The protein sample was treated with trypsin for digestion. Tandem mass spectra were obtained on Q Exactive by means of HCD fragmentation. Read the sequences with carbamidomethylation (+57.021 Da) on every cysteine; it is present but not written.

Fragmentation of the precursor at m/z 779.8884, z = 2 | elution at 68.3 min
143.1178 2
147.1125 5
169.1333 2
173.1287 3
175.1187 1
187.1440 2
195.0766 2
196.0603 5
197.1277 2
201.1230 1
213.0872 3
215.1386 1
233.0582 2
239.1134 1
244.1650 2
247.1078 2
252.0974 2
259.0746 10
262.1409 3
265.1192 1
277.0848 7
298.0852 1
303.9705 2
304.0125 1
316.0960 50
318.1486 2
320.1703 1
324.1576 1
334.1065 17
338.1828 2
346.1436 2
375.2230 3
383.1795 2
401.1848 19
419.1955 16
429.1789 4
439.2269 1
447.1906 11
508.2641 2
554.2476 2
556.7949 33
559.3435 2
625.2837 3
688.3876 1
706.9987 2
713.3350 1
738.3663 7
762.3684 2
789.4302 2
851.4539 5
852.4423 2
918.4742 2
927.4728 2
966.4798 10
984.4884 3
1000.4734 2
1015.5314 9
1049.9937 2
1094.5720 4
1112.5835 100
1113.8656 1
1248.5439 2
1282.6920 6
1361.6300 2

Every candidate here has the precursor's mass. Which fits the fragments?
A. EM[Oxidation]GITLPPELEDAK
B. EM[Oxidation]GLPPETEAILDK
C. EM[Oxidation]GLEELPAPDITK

B
Matched ions (b and y): 8 for A, 15 for B and 7 for C.

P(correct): 99%
Annotation:
ion	m/z
y1	147.1125
b2-CH4SO	213.0872
b2-H2O	259.0746
y2	262.1409
b2	277.0848
b3-H2O	316.0960
int M[Oxidation]GL	318.1486
int PPE	324.1576
b3	334.1065
y3	375.2230
a4	419.1955
b4-H2O	429.1789
b4	447.1906
y9++	508.2641
int PPETE	554.2476
y10++	556.7949
y5	559.3435
int PPETEA	625.2837
y6	688.3876
y7	789.4302
y8	918.4742
y9	1015.5314
y10-H2O	1094.5720
y10	1112.5835
y12	1282.6920